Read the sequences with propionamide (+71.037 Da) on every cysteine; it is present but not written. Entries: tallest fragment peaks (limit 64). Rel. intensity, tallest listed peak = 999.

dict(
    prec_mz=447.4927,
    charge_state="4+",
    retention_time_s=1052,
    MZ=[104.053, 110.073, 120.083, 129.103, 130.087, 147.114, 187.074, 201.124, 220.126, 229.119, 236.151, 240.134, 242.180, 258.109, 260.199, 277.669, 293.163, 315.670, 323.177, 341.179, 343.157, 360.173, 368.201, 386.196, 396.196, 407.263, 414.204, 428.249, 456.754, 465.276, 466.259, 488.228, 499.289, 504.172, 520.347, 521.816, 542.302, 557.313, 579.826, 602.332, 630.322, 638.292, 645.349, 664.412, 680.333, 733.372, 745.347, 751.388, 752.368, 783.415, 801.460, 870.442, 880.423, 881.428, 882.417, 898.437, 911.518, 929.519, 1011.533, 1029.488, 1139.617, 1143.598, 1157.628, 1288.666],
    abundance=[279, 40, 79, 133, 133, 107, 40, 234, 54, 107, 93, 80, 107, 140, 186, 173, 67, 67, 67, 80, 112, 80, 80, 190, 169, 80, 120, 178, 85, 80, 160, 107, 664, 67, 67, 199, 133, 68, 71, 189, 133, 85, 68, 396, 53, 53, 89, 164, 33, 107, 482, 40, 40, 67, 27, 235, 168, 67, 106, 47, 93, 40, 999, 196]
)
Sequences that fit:
1. LKGEAMDLQHGSLFLK, 99%
Calculated mass: 1785.9447 Da
Precursor mass error: -1.7 ppm
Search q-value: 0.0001
Residues the ladder does not order: L1-E4, G11-S12
Annotated peaks: 104.05 immonium M | 110.07 immonium H | 120.08 immonium F | 129.10 y1-H2O | 130.09 y1-NH3 | 147.11 y1 | 201.12 internal SL | 229.12 internal DL | 258.11 internal GEA | 260.20 y2 | 315.67 b6(2+) | 407.26 y3 | 428.25 b4 | 456.75 y8-NH3(2+) | 499.29 b5 | 520.35 y4 | 521.82 y9(2+) | 602.33 a6 | 630.32 b6 | 664.41 y6 | 745.35 b7 | 801.46 y7 | 911.52 y8-H2O | 929.52 y8 | 1139.62 y10-H2O | 1157.63 y10 | 1288.67 y11

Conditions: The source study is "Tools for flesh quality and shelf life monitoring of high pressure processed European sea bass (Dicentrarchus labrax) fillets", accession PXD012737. The sample derives from Dicentrarchus labrax. Sample details: run type: pooled QC. The digest was prepared with trypsin. Which instrument? TripleTOF 5600.